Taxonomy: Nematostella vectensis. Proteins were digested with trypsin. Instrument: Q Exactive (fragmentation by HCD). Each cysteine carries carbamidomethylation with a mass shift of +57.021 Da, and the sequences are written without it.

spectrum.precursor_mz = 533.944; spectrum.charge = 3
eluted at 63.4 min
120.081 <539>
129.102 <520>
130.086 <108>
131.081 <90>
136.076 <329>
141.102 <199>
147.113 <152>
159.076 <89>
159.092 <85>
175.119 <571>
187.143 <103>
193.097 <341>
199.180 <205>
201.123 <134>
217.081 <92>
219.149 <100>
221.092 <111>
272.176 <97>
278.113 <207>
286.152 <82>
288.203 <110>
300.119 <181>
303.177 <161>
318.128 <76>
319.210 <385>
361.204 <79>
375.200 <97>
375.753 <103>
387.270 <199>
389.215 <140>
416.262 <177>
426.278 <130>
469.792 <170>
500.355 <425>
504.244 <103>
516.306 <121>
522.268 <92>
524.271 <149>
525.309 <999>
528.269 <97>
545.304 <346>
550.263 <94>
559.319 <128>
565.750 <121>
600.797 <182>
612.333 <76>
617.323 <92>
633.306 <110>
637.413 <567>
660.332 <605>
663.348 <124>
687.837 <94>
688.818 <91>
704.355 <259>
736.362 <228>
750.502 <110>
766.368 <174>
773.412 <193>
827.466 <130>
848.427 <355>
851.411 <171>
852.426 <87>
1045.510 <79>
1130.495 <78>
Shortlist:
* KPSEIGHFSLDVDR [99%]
PTMs: none | Molecular formula: C70H110N20O23 | Cleavages seen: 10 of 13 | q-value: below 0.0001 | Protein match: Decapping nuclease (NEMVEDRAFT_v1g143699, A7T2Z4) | Protein positions: 10-23 | Taxon: Nematostella vectensis | Stretches of unproven order: S3-I5, V12-D13
Fragment assignments:
- 120.081: imm(F)
- 175.119: y(1)
- 375.200: b(7)++
- 389.215: y(3)
- 504.244: y(4)
- 528.269: parent-NH3+++
- 612.333: b(6)
- 617.323: y(5)
- 687.837: y(12)++
- 704.355: y(6)
- 736.362: y(13)++
- 1045.510: y(9)